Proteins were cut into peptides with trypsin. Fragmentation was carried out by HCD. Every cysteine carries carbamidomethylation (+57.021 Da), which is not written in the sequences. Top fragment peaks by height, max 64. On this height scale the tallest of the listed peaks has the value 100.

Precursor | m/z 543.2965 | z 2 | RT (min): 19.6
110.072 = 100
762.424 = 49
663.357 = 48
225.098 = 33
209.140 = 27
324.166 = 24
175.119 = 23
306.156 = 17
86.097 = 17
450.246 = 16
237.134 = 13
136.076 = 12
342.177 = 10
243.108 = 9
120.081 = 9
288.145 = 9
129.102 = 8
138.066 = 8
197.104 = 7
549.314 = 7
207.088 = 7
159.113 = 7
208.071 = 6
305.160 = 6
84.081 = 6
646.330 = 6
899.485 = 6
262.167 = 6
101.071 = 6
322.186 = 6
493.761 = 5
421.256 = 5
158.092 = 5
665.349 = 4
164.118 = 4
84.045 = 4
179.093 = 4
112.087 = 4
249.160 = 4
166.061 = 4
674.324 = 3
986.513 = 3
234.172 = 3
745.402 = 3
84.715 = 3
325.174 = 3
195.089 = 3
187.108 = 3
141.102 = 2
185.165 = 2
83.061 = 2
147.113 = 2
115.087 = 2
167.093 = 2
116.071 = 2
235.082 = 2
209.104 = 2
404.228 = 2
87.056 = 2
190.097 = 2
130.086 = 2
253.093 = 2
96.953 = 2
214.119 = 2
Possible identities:
* VSHVNQVFR [99%]
Modifications: none; Elemental formula: C48H76N16O13; Theoretical neutral mass: 1084.5778 Da; Precursor mass error: +0.6 ppm; Explained intensity: 78%; Backbone bonds with an ion: 8 of 8
Annotation: 84.045: immonium Q-NH3, 87.056: immonium N, 101.071: immonium Q, 110.072: immonium H, 112.087: immonium R-NH3, 120.081: immonium F, 158.092: y(1)-NH3, 159.113: a(2), 175.119: y(1), 187.108: b(2), 197.104: int(SH-CO), 207.088: int(SH-H2O), 209.140: int(HV-CO), 214.119: int(VN), 225.098: int(SH), 237.134: int(HV), 243.108: int(NQ), 305.160: y(2)-NH3, 306.156: b(3)-H2O, 322.186: y(2), 324.166: b(3), 342.177: int(VNQ), 404.228: y(3)-NH3, 421.256: y(3), 450.246: y(7)²⁺, 493.761: y(8)²⁺, 549.314: y(4), 646.330: y(5)-NH3, 663.357: y(5), 745.402: y(6)-NH3, 762.424: y(6), 899.485: y(7), 986.513: y(8)